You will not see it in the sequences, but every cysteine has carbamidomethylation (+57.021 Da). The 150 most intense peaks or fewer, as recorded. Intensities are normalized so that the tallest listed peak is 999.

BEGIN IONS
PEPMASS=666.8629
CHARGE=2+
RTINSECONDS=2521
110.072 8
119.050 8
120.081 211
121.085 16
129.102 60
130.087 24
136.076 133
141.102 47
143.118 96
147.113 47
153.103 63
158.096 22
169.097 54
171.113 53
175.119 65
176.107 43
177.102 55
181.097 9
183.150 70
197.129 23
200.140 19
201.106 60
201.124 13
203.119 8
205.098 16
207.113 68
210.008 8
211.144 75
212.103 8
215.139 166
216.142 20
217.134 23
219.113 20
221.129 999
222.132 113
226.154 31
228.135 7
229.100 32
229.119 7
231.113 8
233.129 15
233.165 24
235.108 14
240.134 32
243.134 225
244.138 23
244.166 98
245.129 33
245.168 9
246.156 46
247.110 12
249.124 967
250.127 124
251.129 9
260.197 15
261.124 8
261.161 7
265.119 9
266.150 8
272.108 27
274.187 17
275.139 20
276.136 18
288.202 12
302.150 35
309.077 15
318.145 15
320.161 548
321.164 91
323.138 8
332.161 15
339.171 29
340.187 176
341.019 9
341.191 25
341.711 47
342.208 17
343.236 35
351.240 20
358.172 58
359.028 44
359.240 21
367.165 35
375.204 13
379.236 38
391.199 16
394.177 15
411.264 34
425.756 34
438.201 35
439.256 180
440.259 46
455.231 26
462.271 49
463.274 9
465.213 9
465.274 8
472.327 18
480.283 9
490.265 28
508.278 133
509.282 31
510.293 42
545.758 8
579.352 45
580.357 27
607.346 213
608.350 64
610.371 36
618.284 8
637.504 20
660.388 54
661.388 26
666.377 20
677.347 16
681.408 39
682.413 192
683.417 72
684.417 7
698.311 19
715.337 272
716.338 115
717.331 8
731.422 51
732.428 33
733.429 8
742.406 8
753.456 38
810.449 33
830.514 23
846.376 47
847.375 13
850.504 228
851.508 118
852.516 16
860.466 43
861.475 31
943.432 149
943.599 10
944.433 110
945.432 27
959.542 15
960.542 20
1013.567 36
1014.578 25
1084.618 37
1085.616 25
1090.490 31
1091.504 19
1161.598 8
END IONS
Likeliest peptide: TFAYPAPLEVPK 99%
PTMs: none | Chemical formula: C65H97N13O17 | Monoisotopic mass: 1331.7125 Da | Cleavages seen: 8 of 11 | Protein's organism: Homo sapiens | Observed mass: 1331.711 Da | Order taken from the database: T1-F2, P7-E9
Peaks accounted for: 147.113 is y1 | 244.166 is y2 | 343.236 is y3 | 682.413 is y6 | 341.711 is y6^2 | 753.456 is y7 | 850.504 is y8 | 425.756 is y8^2 | 1013.567 is y9 | 249.124 is b2 | 320.161 is b3 | 129.102 is y1-H2O | 130.087 is y1-NH3 | 226.154 is y2-H2O | 231.113 is b2-H2O | 302.150 is b3-H2O | 465.213 is b4-H2O | 221.129 is a2 | 141.102 is int PA-CO | 169.097 is int PA | 183.150 is int PL-CO | 197.129 is int VP | 201.124 is int EV-CO | 207.113 is int AY-CO | 211.144 is int PL | 215.139 is int LE-CO | 219.113 is int FA | 229.119 is int EV | 233.129 is int YP-CO | 235.108 is int AY | 243.134 is int LE | 261.124 is int YP | 266.150 is int PAP | 332.161 is int AYP | 340.187 is int PLE | 379.236 is int PAPL | 439.256 is int PLEV | 508.278 is int PAPLE | 607.346 is int PAPLEV | 120.081 is F immonium | 136.076 is Y immonium | 121.085 is F immonium iso1 | 216.142 is int LE-CO iso1 | 222.132 is a2 iso1 | 244.138 is int LE iso1 | 245.168 is y2 iso1 | 250.127 is b2 iso1 | 251.129 is b2 iso2 | 321.164 is b3 iso1 | 341.191 is int PLE iso1 | 440.259 is int PLEV iso1 | 509.282 is int PAPLE iso1 | 608.350 is int PAPLEV iso1 | 683.417 is y6 iso1 | 684.417 is y6 iso2 | 851.508 is y8 iso1 | 852.516 is y8 iso2 | 1014.578 is y9 iso1

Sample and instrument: The origin of the sample is Homo sapiens. The experiment used HCD for fragmentation.